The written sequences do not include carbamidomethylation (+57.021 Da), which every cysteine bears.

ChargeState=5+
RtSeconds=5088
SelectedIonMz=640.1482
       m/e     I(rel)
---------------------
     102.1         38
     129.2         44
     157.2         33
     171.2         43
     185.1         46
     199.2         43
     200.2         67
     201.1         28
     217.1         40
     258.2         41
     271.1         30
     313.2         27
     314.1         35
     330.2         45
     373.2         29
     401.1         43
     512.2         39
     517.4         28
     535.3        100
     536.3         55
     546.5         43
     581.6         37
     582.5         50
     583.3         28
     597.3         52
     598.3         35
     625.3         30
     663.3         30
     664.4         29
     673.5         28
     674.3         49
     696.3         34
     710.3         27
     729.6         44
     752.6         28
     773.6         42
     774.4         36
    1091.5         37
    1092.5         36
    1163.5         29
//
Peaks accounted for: 129.2 (y(1)-H2O); 217.1 (b(2)); 313.2 (b(3)-NH3 or b(6)-H2O++); 330.2 (b(3)); 517.4 (y(5)-H2O); 535.3 (y(5)); 546.5 (y(10)++); 625.3 (b(6)-H2O); 663.3 (y(6)); 752.6 (y(22)+++); 773.6 (y(15)++); 1091.5 (y(10))
Peptide: TDLITVAVEPTDSPVIAQALAGEEIKPGPHK, uncertain; or TDLITVAVEPTDSPVIAQALAGEELKPGPHK, uncertain
Measured neutral mass: 3195.705 Da

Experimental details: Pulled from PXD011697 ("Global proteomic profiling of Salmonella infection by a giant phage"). The sample is from Salmonella phage SPN3US. Conditions of this sample: material: cells; medium: M9CA medium with glucose. Digested with trypsin. For these measurements the instrument was Orbitrap Fusion Lumos. MS2 resolution: low (0.5 m/z tolerance).